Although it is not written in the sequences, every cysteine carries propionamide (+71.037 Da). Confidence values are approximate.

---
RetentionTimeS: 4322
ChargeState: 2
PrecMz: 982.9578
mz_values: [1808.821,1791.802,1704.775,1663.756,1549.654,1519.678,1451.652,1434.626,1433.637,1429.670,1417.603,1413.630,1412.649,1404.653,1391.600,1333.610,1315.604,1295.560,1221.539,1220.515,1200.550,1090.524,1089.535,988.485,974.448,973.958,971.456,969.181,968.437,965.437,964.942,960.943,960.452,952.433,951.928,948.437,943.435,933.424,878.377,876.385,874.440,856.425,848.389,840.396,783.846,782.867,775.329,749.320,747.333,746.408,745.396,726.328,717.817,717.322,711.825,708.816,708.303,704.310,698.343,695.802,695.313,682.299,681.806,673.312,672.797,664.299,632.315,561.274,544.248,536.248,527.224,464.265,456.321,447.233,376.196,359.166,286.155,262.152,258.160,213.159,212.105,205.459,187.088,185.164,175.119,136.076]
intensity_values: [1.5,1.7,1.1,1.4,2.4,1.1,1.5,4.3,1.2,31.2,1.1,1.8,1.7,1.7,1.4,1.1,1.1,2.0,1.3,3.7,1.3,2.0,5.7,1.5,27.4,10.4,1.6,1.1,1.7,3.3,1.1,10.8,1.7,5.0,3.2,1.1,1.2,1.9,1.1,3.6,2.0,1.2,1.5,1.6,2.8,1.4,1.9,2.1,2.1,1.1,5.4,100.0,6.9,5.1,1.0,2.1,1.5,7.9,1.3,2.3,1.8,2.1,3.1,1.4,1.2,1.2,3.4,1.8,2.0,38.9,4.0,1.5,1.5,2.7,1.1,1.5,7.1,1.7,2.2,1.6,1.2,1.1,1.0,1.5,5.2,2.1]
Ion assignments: 175.119: y1, 262.152: y2, 376.196: y3, 447.233: y4, 561.274: y5, 632.315: y6, 745.396: y7, 874.440: y8, 988.485: y9, 1089.535: y10, 1429.670: y13, 783.846: y14 2+, 840.396: y15 2+, 933.424: y16 2+, 286.155: b2, 536.248: b4, 747.333: b6, 876.385: b7, 1220.515: b10, 1333.610: b11, 1404.653: b12, 359.166: y3-NH3, 544.248: y5-NH3, 856.425: y8-H2O, 971.456: y9-NH3, 1200.550: y11-H2O, 1412.649: y13-NH3, 1549.654: y14-NH3, 775.329: y14-NH3 2+, 1315.604: b11-H2O, 258.160: a2, 848.389: a7, 973.958: precursor-H2O 2+, 974.448: precursor-NH3 2+, 212.105: int. PN
Best candidate: VWLDPNETNEIANANSR + a sodium ion in place of a proton (+21.982 Da) (site open)
Conf.: 90%
Protein match: Large ribosomal subunit protein eL19 (RPL19, P84098)
Neutral mass: 1963.901 Da

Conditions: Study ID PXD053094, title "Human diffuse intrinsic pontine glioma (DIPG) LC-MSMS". Sample from Homo sapiens. Recorded for this sample: material: anti-Flag immunoprecipitate from whole-cell lysate; extract: Flag affinity pull-down, SDS-PAGE gel bands. Proteins were subjected to digestion with trypsin. The measurements used Q Exactive HF as the mass spectrometer and HCD for fragmentation.